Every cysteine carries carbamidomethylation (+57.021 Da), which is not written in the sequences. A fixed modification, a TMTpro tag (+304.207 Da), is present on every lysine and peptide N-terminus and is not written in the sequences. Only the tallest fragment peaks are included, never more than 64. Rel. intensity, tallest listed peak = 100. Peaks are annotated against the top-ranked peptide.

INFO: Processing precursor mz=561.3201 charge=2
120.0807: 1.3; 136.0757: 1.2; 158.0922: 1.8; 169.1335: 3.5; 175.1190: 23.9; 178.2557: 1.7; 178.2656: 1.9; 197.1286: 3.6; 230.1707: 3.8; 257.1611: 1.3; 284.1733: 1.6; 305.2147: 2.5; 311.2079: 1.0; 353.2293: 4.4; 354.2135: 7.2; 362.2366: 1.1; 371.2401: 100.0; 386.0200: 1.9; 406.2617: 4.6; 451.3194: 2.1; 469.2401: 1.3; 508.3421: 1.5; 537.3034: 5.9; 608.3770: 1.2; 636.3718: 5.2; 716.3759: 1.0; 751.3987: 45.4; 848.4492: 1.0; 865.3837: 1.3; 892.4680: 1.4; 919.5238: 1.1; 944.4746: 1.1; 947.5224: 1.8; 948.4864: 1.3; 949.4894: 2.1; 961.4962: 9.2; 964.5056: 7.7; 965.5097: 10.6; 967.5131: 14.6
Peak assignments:
- 175.1190: y1 +R
- 371.2401: y3 +PV
- 716.3759: y6 +MVD
- 406.2617: b1 +T
- 537.3034: b2 +M
- 636.3718: b3 +V
- 751.3987: b4 +D
- 848.4492: b5 +P
- 947.5224: b6 +V
- 158.0922: y1-NH3
- 257.1611: y2-NH3
- 353.2293: y3-H2O
- 354.2135: y3-NH3
- 469.2401: y4-NH3
- 608.3770: a3
- 919.5238: a6
- 169.1335: int(PV-CO)
- 197.1286: int(PV)
- 305.2147: intact tag
Suggested sequence: TMVDPVR [0.99]
Modifications: only the fixed ones; Formula: C42[13C]7H85N11[15N]2O14S; Matched intensity: 76%; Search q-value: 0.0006; Order taken from the database: none

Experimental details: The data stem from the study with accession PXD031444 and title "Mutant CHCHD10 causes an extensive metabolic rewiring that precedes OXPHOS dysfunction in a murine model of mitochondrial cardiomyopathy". Biological source: Mus musculus. Sample details: material: heart. Digestion was done with trypsin. For these measurements the instrument was Orbitrap Fusion Lumos and fragmentation was done by HCD.